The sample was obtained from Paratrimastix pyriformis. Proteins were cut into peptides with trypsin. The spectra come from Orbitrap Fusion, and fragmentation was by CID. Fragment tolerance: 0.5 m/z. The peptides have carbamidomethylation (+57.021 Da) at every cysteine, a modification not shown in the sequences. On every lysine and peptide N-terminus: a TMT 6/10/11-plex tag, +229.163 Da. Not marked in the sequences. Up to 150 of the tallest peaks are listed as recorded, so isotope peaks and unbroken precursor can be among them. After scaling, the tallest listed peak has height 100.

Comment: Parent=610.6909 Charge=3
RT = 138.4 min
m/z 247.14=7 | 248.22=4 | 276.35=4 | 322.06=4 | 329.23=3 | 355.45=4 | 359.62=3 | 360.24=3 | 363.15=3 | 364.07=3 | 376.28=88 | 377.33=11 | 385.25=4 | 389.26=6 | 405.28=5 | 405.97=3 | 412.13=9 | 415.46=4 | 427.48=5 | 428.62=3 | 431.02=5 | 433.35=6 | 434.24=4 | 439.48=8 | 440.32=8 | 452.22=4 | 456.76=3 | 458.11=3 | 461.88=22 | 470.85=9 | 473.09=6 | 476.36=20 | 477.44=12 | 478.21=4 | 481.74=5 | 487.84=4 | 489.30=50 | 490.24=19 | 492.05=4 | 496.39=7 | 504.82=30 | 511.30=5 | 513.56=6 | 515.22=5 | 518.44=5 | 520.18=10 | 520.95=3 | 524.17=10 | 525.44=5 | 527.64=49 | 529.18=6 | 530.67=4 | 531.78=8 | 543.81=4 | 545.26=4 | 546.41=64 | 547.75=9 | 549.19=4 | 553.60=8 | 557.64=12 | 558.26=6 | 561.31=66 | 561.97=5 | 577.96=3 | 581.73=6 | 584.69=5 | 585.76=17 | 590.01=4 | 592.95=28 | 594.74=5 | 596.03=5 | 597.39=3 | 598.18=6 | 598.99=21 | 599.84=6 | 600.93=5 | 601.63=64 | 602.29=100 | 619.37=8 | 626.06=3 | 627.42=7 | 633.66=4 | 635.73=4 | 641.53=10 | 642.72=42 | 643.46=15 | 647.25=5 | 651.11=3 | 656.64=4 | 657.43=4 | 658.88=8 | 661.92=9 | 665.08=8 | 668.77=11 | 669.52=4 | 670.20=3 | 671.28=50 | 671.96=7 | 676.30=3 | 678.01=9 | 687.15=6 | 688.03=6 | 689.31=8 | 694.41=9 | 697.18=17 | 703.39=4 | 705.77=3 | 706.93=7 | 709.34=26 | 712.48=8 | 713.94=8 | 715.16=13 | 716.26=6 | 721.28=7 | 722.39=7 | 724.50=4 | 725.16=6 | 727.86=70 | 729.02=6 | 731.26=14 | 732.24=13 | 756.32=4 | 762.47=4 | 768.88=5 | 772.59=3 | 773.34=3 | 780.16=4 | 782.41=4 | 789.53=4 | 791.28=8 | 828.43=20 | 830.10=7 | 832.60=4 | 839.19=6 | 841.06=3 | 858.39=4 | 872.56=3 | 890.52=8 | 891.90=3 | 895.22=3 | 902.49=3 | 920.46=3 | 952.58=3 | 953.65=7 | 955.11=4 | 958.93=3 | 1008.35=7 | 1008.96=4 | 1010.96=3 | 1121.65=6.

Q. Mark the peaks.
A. 376.28: y_1, 489.30: y_2, 546.41: y_3, 709.34: y_4, 476.36: y_6 2+, 504.82: b_7 2+, 1121.65: b_8, 561.31: b_8 2+, 642.72: b_9 2+, 671.28: b_10 2+, 727.86: b_11 2+, 377.33: y_1 isotope, 490.24: y_2 isotope

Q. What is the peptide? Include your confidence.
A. {"QFGAFVEIYGIK": 0.99}

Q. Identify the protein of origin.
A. RNA helicase (PAPYR_216, A0ABQ8UV61), residues 205 to 216.

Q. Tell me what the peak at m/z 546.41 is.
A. You are looking at y_3 at m/z 546.41, which corresponds to the last 3 residues (GIK), charge 1+.

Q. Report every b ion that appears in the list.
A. b7, b8, b9, b10 and b11.

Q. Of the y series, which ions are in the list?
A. y1, y2, y3, y4 and y6.